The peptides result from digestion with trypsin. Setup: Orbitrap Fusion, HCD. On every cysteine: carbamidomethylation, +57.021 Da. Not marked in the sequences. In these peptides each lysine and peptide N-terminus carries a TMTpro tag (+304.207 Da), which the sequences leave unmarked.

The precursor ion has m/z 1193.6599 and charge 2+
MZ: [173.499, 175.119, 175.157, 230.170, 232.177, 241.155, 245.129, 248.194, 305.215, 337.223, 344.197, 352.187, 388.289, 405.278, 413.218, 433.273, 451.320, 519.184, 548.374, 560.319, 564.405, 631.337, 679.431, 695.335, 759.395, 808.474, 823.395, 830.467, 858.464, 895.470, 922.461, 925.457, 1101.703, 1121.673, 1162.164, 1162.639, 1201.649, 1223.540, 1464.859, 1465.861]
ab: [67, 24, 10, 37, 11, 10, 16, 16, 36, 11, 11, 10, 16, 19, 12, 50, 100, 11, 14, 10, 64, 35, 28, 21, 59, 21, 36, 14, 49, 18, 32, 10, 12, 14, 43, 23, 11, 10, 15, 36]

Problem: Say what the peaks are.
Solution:
| m/z | ion |
|---|---|
| 305.215 | cleaved tag |
| 344.197 | internal VPF |
| 405.278 | a1 |
| 433.273 | b1 |
| 451.320 | y1 |
| 564.405 | y2 |
| 631.337 | b3-CH4SO |
| 679.431 | y3 |
| 695.335 | b3 |
| 759.395 | b4-CH4SO |
| 808.474 | y4 |
| 823.395 | b4 |
| 858.464 | b5-CH4SO |
| 922.461 | b5 |
| 1121.673 | y7 |
| 1201.649 | b8-CH4SO |
| 1464.859 | y10 |

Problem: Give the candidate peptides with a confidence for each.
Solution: {"QM(ox)DQVPFVSLIEDLK": 0.99}

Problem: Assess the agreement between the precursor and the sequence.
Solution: Since the calculated m/z is 1193.6628, the error works out to -2.4 ppm.

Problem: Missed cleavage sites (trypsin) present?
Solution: Missed sites: 0.